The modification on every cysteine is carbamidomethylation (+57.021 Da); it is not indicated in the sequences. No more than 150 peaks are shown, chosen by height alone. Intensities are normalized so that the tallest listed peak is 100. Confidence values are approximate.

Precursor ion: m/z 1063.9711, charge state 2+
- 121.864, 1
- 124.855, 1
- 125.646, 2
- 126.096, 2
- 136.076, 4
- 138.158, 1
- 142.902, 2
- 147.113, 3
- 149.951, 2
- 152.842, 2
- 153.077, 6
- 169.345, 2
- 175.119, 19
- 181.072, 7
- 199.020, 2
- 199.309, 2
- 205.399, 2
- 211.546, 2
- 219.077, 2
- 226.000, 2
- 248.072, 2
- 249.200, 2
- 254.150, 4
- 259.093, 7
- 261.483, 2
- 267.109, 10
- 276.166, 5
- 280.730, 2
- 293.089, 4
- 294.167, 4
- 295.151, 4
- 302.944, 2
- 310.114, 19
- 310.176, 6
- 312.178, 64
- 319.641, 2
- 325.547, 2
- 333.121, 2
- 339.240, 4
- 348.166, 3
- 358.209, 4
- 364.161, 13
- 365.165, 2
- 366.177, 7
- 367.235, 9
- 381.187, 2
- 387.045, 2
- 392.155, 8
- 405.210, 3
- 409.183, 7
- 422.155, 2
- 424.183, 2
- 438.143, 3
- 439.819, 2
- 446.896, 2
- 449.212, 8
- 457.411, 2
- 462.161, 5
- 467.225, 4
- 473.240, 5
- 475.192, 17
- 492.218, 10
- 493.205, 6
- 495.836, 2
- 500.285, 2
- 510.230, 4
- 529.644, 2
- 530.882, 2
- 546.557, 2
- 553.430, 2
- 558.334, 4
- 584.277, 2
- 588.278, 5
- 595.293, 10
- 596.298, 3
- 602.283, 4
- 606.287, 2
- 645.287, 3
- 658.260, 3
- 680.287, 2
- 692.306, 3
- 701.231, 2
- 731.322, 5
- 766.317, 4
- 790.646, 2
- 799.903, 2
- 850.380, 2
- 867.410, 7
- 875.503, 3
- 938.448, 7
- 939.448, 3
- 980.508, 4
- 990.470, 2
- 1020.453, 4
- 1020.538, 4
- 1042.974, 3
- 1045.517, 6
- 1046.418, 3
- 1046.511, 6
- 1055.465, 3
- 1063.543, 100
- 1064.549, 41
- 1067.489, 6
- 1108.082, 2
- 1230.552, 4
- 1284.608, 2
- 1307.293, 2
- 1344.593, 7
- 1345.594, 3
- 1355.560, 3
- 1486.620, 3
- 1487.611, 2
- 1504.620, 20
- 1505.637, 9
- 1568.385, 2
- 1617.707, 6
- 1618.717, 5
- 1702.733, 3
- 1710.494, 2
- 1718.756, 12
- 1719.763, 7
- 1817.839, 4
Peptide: (+43.01)-HEVTICNYEASANPADHR
Match confidence: 0.99
PTMs: carbamylation on the N-terminus
Precursor error: +1.9 ppm
Share of listed intensity explained: 40%
Species: Homo sapiens
Labelled peaks: 175.119 is y1, 312.178 is y2, 595.293 is y5, 867.410 is y8, 938.448 is y9, 1067.489 is y10, 1230.552 is y11, 1344.593 is y12, 1504.620 is y13, 1617.707 is y14, 1718.756 is y15, 1817.839 is y16, 181.072 is b1, 310.114 is b2, 409.183 is b3, 510.230 is b4, 294.167 is y2-H2O, 295.151 is y2-NH3, 692.306 is y6-NH3, 850.380 is y8-NH3, 1486.620 is y13-H2O, 492.218 is b4-H2O, 153.077 is a1, 381.187 is a3, 1055.465 is precursor-NH3++, 438.143 is int. CNY, 136.076 is Y immonium, 596.298 is y5 iso1, 939.448 is y9 iso1, 1345.594 is y12 iso1, 1487.611 is y13-H2O iso1, 1505.637 is y13 iso1, 1618.717 is y14 iso1, 1719.763 is y15 iso1

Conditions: The origin of the sample is Homo sapiens. Sample conditions: clinical group: histologically normal; time: adult; material: CD4+ T cells; extract: basic reversed-phase peptide fractionation; method: basic reversed-phase fractionation, LTQ Orbitrap Elite; fraction: 22. The proteins were cleaved with trypsin. Note that fragmentation was by HCD.